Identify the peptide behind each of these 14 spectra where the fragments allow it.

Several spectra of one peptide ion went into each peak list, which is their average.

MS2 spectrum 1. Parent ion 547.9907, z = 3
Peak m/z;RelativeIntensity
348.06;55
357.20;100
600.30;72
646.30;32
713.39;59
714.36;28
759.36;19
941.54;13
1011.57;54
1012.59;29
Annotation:
* 357.20 = y3
* 600.30 = y5
* 713.39 = y6
* 1011.57 = y9
* 1012.59 = y9 13C
* 714.36 = y6 13C
Proposed peptide: GLPSYIANLLDKPLK [90%]
Formula: C77H128N18O21
Cleavages seen: 4 of 14

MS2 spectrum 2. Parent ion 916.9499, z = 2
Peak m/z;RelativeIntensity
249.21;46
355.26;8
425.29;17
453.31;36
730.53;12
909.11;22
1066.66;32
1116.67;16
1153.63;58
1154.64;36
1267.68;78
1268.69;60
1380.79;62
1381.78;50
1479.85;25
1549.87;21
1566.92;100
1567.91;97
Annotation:
* 1566.92 = y13
* 1567.91 = y13 13C
* 1267.68 = y10
* 1380.79 = y11
* 1268.69 = y10 13C
* 1153.63 = y9
* 1381.78 = y11 13C
* 249.21 = b2-18
* 453.31 = b4
* 1154.64 = y9 13C
* 1066.66 = y8
* 1479.85 = y12
* 1549.87 = y13-17
* 425.29 = a4
* 1116.67 = b9
Proposed peptide: HESVLNSWYEVSNLR [99%]
Formula: C81H121N23O26
Cleavages seen: 7 of 14

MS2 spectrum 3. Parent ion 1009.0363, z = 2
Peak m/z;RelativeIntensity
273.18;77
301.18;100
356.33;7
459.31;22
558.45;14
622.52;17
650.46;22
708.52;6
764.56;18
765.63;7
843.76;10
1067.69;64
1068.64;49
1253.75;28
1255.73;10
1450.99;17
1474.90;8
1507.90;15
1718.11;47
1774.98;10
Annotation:
* 301.18 = b2
* 273.18 = a2
* 1067.69 = y12
* 1068.64 = y12 13C
* 1253.75 = y13
* 459.31 = y4
* 764.56 = b7
* 558.45 = y5
* 765.63 = b7 13C
Proposed peptide: HYPLGPVWGPAGGAVVSQPK [90%]
Formula: C95H141N25O24
Cleavages seen: 5 of 19

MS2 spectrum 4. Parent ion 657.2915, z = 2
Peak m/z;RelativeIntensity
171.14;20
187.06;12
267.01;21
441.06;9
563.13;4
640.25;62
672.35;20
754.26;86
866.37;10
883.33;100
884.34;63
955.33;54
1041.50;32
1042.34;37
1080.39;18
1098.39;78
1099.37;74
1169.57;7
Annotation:
* 883.33 = y7
* 754.26 = y6
* 1098.39 = y10
* 884.34 = y7 13C
* 1042.34 = b11
* 1041.50 = y9
* 1080.39 = y10-18
* 866.37 = y7-17
* 1169.57 = y11
Proposed peptide: GSAGSAEDYGFPR [99%]
Formula: C56H80N16O21
Cleavages seen: 6 of 12

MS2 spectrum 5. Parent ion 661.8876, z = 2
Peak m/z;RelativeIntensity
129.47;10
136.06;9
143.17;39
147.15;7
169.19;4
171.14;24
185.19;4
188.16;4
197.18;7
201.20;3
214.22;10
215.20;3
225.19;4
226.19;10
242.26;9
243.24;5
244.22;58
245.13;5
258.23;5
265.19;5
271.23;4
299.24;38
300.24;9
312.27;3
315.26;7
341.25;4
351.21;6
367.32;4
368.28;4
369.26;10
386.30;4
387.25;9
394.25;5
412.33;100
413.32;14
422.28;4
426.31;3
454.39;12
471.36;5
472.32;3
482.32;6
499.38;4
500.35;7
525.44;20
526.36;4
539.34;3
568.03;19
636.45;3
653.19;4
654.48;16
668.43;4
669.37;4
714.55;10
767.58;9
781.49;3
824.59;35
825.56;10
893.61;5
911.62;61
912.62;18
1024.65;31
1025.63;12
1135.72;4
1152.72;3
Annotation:
* 412.33 = y4 or b4
* 911.62 = y9
* 244.22 = y2
* 143.17 = a2
* 299.24 = b3
* 824.59 = y8
* 1024.65 = y10
* 171.14 = b2
* 525.44 = y5
* 568.03 = y11-18(2+)
* 912.62 = y9 13C
* 654.48 = y6
* 1025.63 = y10 13C
* 825.56 = y8 13C
* 226.19 = y2-18
* 767.58 = y7
* 147.15 = y1
* 315.26 = y3
* 482.32 = b5-17
* 471.36 = a5
* 1135.72 = y11-17
* 499.38 = b5
* 526.36 = y5 13C
* 271.23 = a3
* 636.45 = y6-18
* 539.34 = b6-17
* 781.49 = b8-17
* 1152.72 = y11
Proposed peptide: GLQLSGLEIPAPK [99%]
Formula: C60H103N15O18
Cleavages seen: 10 of 12

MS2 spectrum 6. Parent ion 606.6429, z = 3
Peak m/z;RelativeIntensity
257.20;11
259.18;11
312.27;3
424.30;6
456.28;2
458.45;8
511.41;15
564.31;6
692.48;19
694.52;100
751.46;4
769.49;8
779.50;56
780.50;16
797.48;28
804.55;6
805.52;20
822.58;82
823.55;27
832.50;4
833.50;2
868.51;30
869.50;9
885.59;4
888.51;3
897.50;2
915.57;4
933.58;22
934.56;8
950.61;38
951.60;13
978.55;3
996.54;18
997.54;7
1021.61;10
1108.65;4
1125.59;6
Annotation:
* 694.52 = y6
* 822.58 = y7
* 779.50 = b8-18
* 950.61 = y8
* 868.51 = b9
* 797.48 = b8
* 823.55 = y7 13C
* 933.58 = y8-17
* 805.52 = y7-17
* 692.48 = b7-18
* 996.54 = b10
* 780.50 = b8-18 13C
* 511.41 = y9(2+)
* 951.60 = y8 13C
* 259.18 = y2-17
* 1021.61 = y9
* 869.50 = b9 13C
* 934.56 = y8-17 13C
* 769.49 = a8
* 997.54 = b10 13C
* 804.55 = y7-18
* 564.31 = y5-17
* 1108.65 = y10
* 978.55 = b10-18
Proposed peptide: HVVGTDTSAQQLAYATR [90%]
Formula: C77H124N24O27
Cleavages seen: 5 of 16

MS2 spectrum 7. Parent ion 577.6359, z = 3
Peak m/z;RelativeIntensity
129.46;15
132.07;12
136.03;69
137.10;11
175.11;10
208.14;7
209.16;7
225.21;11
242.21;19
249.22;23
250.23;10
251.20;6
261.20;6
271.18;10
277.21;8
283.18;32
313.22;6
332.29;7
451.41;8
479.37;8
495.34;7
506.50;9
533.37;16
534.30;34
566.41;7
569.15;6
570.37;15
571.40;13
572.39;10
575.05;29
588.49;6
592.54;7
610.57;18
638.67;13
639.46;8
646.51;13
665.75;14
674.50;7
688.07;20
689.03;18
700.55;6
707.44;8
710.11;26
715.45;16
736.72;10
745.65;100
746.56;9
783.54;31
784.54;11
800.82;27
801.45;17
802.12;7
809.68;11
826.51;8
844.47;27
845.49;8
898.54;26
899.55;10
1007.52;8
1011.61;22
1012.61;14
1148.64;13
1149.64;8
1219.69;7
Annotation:
* 745.65 = y13(2+)
* 534.30 = b10-18(2+) or y14-18(3+)
* 783.54 = y6
* 575.05 = y9(2+)
* 710.11 = y12(2+)
* 898.54 = y7
* 1011.61 = y8
* 242.21 = b2
* 610.57 = y10(2+)
* 533.37 = y4
* 1012.61 = y8 13C
* 646.51 = y5
* 1148.64 = y9
* 784.54 = y6 13C
* 809.68 = y14(2+)
* 225.21 = b2-17
* 175.11 = y1
* 899.55 = y7 13C
* 506.50 = y8(2+)
* 1149.64 = y9 13C
* 495.34 = b5-17
* 674.50 = y11(2+)
* 1219.69 = y10
* 313.22 = b3
Proposed peptide: IQAAQAHLDHLTQER [99%]
Formula: C73H119N25O24
Cleavages seen: 12 of 14

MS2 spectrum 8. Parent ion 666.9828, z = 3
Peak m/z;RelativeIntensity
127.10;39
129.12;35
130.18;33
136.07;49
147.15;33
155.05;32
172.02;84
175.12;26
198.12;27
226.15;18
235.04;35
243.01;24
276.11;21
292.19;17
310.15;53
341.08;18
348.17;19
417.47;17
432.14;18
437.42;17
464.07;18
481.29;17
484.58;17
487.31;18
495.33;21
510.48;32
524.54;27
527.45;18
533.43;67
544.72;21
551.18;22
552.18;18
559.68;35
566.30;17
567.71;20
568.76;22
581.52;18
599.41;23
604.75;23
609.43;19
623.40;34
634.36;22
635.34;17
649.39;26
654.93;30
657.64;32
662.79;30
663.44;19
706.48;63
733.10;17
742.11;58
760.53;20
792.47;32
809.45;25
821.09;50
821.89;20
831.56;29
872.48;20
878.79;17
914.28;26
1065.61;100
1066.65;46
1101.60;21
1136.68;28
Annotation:
* 1065.61 = y9
* 533.43 = y9(2+)
* 706.48 = y13(2+)
* 742.11 = y14(2+)
* 310.15 = y2
* 821.09 = y16(2+)
* 136.07 = imm. Y
* 1066.65 = y9 13C
* 129.12 = y1-18
* 623.40 = y5
* 147.15 = y1
* 155.05 = b2-18
* 510.48 = y4
* 792.47 = y15(2+)
* 662.79 = y12(2+)
* 831.56 = y7
* 1136.68 = y10
* 914.28 = y18(2+)
* 568.76 = y10(2+)
* 634.36 = y11(2+)
* 760.53 = y6
* 341.08 = b4-18
* 226.15 = b3-18
* 432.14 = b10(2+)
* 733.10 = y14-18(2+)
* 878.79 = y17(2+)
* 292.19 = y2-18
Proposed peptide: GN[+0.9840]ADGTASGMAPHAHLSIYK [99%]
Formula: C85H131N25O29S
Cleavages seen: 16 of 19

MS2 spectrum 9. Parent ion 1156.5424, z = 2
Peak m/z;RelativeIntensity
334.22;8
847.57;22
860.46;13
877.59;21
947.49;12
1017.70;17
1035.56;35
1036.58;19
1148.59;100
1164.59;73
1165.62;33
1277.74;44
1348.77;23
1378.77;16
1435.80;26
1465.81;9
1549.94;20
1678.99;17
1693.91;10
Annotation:
* 1148.59 = b11
* 1164.59 = y10
* 1277.74 = y11
* 1035.56 = b10
* 1165.62 = y10 13C
* 1435.80 = y13
* 1348.77 = y12
* 847.57 = y7
* 877.59 = b8
* 1549.94 = y14
* 1036.58 = b10 13C
* 1678.99 = y15
* 1378.77 = b13
* 860.46 = b8-17
* 947.49 = b9-17
* 1693.91 = b16
* 1465.81 = b14
Proposed peptide: KGDFADENSAITESDIEETLK [90%]
Formula: C97H154N24O41
Cleavages seen: 9 of 20

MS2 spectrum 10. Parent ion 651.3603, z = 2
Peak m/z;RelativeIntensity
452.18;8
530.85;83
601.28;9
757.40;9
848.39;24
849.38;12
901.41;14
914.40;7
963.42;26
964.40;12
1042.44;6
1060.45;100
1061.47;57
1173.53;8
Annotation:
* 1060.45 = y10
* 530.85 = y10(2+)
* 1061.47 = y10 13C
* 963.42 = y9
* 848.39 = y8
* 964.40 = y9 13C
* 849.38 = y8 13C
* 1173.53 = y11
* 1042.44 = y10-18
Proposed peptide: KLPDGSLMEIAK [90%]
Formula: C57H100N14O18S
Cleavages seen: 4 of 11

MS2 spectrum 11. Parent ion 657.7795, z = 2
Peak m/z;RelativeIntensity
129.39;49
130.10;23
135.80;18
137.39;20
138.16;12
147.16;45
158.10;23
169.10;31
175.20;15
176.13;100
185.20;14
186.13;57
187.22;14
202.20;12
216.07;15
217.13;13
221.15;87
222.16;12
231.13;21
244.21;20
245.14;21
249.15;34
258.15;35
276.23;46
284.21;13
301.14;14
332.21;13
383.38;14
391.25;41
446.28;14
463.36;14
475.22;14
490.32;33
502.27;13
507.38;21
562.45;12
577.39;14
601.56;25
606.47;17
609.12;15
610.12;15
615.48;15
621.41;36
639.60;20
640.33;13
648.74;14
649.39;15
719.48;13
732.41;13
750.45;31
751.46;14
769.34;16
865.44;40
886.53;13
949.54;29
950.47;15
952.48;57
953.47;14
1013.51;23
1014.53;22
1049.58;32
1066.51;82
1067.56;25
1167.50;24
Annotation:
* 221.15 = a2
* 1066.51 = y9
* 952.48 = y8
* 276.23 = y2
* 147.16 = y1
* 391.25 = y3
* 865.44 = y7
* 621.41 = y5
* 249.15 = b2
* 490.32 = y4
* 750.45 = y6
* 1067.56 = y9 13C
* 1167.50 = y10
* 231.13 = b2-18
* 953.47 = y8 13C
* 751.46 = y6 13C
* 648.74 = precursor-18(2+)
* 732.41 = y6-18
Proposed peptide: FTNSDEMVDEK [99%]
Formula: C54H83N13O23S
Cleavages seen: 10 of 10

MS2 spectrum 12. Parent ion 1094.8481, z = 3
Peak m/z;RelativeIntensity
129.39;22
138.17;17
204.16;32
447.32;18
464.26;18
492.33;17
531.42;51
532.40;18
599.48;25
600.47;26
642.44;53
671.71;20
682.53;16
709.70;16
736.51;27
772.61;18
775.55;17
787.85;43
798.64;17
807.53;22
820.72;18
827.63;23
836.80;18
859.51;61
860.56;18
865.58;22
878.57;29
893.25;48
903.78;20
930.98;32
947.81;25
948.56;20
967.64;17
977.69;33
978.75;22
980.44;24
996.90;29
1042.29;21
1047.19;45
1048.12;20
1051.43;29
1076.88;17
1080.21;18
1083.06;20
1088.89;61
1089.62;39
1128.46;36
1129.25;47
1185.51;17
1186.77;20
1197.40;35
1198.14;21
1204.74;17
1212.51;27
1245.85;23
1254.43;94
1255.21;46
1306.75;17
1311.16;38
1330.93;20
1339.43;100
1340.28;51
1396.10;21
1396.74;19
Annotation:
* 1339.43 = y25(2+)
* 1254.43 = y23(2+)
* 859.51 = y9
* 531.42 = y5
* 1129.25 = y21(2+)
* 1089.62 = y11
* 1311.16 = y24(2+)
* 1197.40 = y22(2+)
* 996.90 = y19(2+)
* 1212.51 = b22(2+)
* 980.44 = y27(3+)
* 1245.85 = y23-18(2+)
* 1396.10 = y26(2+)
* 1330.93 = y25-18(2+)
* 1186.77 = y12
* 860.56 = y9 13C
* 820.72 = b15(2+)
* 532.40 = y5 13C
* 464.26 = a5
* 492.33 = b5
* 775.55 = b8
Proposed peptide: GTADFIGINHYTSVYVSDRPN[+0.9840]DAAADTTGPR [60%]; alternatively GTADFIGIN[+0.9840]HYTSVYVSDRPNDAAADTTGPR [35%]

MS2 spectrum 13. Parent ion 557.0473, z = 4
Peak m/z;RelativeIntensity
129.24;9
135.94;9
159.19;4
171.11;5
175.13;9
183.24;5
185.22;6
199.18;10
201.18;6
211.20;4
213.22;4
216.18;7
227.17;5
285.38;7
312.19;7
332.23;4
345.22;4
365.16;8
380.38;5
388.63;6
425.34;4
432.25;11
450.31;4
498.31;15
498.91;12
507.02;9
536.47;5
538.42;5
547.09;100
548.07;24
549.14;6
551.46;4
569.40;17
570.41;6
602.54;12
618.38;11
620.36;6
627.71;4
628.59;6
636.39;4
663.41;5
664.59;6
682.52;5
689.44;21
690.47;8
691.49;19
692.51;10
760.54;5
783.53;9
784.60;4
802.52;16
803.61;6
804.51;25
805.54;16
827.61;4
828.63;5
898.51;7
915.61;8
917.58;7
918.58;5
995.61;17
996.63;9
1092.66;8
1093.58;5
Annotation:
* 547.09 = y10(2+)
* 804.51 = b9
* 691.49 = b8
* 995.61 = y9
* 569.40 = y5
* 805.54 = b9 13C
* 498.31 = y9(2+)
* 602.54 = y11-18(2+)
* 432.25 = y4
* 692.51 = b8 13C
* 175.13 = y1
* 783.53 = y7
* 996.63 = y9 13C
* 1092.66 = y10
* 917.58 = b10
* 285.38 = y5(2+)
* 898.51 = y8
* 570.41 = y5 13C
* 620.36 = b7
* 1093.58 = y10 13C
* 663.41 = a8
* 918.58 = b10 13C
* 682.52 = y6
* 784.60 = y7 13C
* 551.46 = y5-18
Proposed peptide: GGGPTHLAILSQ[+0.9840]PPDTIHGSLR [99%]
Formula: C97H157N29O31
Cleavages seen: 12 of 21

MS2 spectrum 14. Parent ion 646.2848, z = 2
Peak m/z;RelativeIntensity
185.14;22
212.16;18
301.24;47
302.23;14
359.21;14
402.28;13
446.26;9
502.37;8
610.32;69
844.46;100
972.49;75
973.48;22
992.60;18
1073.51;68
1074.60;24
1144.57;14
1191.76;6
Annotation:
* 844.46 = y7
* 972.49 = y9
* 610.32 = y5
* 1073.51 = y10
* 1074.60 = y10 13C
* 973.48 = y9 13C
* 1144.57 = y11
* 359.21 = b4-18
Proposed peptide: FATGASFSTDC[+57.0215]K [90%]
Formula: C55H82N14O20S
Cleavages seen: 5 of 11

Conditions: The biological source of the sample is Zea mays. Ion dissociation was performed by HCD. The fragment scans are low resolution (about ±0.5 m/z).